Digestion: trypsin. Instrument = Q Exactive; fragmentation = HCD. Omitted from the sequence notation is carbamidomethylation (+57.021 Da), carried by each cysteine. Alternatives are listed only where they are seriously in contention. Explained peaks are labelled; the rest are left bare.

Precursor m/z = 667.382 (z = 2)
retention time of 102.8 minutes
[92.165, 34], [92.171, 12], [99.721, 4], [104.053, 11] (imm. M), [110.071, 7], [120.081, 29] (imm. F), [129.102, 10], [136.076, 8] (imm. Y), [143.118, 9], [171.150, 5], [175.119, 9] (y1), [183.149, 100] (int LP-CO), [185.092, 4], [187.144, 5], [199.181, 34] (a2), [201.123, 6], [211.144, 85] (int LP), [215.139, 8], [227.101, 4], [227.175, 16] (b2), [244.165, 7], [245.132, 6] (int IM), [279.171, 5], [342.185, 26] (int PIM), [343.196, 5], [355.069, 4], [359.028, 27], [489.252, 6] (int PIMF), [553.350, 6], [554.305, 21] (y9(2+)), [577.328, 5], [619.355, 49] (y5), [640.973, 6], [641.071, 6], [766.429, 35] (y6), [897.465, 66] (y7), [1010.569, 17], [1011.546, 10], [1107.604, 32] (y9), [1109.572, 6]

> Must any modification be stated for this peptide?
Negative.

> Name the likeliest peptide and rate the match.
ILPIMFPALYR
Certainty: probable, 90%
Other candidates: none found

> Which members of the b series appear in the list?
b2.

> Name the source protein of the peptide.
Serine/threonine-protein phosphatase 2A 56 kDa regulatory subunit (Ppp2r5d, Q7TNL5), residues 435 to 445.

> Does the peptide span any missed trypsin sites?
No missed cleavages.

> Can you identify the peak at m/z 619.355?
That's y5 at m/z 619.355, in other words the last 5 residues (PALYR), charge 1+.